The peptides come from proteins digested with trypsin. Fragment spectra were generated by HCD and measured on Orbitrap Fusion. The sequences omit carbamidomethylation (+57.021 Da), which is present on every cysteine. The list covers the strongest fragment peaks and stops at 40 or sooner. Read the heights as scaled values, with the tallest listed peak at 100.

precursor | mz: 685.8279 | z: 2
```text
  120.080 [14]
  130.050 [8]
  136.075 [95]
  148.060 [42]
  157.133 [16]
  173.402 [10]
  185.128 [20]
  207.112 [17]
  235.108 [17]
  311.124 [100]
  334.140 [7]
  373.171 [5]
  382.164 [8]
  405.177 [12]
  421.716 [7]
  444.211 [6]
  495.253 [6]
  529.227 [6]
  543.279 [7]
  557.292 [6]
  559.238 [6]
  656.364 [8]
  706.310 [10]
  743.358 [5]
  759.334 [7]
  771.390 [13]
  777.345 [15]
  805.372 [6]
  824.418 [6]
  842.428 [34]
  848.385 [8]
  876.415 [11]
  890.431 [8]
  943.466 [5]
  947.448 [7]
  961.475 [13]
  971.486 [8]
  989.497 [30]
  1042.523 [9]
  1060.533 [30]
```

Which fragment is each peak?
  148.060 y1
  311.124 y2
  382.164 y3
  529.227 y4
  185.128 b2
  543.279 b6
  656.364 b7
  771.390 b8
  842.428 b9
  989.497 b10
  1060.533 b11
  130.050 y1-H2O
  824.418 b9-H2O
  971.486 b10-H2O
  1042.523 b11-H2O
  157.133 a2
  207.112 int(AY-CO)
  235.108 int(AY)
  334.140 int(DAF)
  373.171 int(DSGI)
  405.177 int(DAFA)
  120.080 immonium F
  136.075 immonium Y

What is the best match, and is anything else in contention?
ALVDSGIDAFAYE [99%]

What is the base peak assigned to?
The peak at m/z 311.124 comes from y2, that is, the last 2 residues (YE), charge 1+.

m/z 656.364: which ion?
That peak, m/z 656.364, is b7: the first 7 residues (ALVDSGI), charge 1+.